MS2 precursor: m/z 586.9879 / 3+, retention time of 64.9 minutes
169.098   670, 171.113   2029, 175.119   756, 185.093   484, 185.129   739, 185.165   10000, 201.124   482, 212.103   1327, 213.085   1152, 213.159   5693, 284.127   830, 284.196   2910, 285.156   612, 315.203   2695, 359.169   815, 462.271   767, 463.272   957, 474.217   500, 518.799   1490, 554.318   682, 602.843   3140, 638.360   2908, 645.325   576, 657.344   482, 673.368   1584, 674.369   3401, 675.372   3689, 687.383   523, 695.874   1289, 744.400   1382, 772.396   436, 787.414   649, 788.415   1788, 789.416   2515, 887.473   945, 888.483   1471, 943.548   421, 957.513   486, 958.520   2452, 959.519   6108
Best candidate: GITPDAPAPVSVPRPER (near certain, 99%)
Modifications: none
Theoretical neutral mass: 1757.9424 Da
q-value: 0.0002
Observed mass: 1757.942 Da
Ion assignments: y1+ 175.119, y9++ 518.799, y10++ 554.318, y11++ 602.843, y12++ 638.360, y13++ 695.874, y14++ 744.400, b2+ 171.113

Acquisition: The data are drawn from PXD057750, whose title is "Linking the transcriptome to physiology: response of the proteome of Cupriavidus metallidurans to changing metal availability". The sample under study is from Cupriavidus metallidurans CH34. Experimental condition: medium: Tris-buffered mineral salt medium with sodium gluconate. Peptides were produced with trypsin as the protease. Tandem mass spectra were obtained on Orbitrap Exploris 480 by means of HCD fragmentation.